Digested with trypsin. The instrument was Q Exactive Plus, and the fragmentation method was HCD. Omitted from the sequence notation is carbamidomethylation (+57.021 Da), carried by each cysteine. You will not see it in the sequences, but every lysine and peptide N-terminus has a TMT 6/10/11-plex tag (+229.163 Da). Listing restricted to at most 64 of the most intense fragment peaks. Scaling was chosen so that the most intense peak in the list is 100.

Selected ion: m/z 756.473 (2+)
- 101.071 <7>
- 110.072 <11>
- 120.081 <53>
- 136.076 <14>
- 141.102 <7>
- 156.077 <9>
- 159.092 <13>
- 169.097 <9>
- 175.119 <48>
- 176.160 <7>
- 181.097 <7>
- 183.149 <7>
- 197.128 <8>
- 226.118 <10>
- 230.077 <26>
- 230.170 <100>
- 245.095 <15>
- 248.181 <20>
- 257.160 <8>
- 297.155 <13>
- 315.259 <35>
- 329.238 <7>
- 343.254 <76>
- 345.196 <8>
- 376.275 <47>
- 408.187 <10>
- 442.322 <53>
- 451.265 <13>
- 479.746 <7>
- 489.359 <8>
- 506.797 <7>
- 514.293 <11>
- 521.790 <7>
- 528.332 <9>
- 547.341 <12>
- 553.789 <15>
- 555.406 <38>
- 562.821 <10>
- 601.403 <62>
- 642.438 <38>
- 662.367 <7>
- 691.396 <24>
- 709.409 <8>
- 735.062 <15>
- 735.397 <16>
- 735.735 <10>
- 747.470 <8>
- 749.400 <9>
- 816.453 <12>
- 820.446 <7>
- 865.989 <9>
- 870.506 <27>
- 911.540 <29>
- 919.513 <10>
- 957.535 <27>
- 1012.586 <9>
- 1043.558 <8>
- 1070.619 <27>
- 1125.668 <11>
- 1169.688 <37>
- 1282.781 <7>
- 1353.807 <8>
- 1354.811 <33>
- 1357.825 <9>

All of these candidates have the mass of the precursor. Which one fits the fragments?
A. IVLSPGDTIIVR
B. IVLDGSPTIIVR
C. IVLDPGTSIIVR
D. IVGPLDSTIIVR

(A)

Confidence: 0.99
Peak annotations: 175.119 (y1), 230.170 (intact tag), 257.160 (y2-NH3), 315.259 (a1), 343.254 (b1), 442.322 (b2), 555.406 (b3), 601.403 (y5), 642.438 (b4), 747.470 (prec-H2O²⁺), 870.506 (y8), 911.540 (b7), 957.535 (y9), 1012.586 (b8), 1070.619 (y10), 1125.668 (b9), 1169.688 (y11)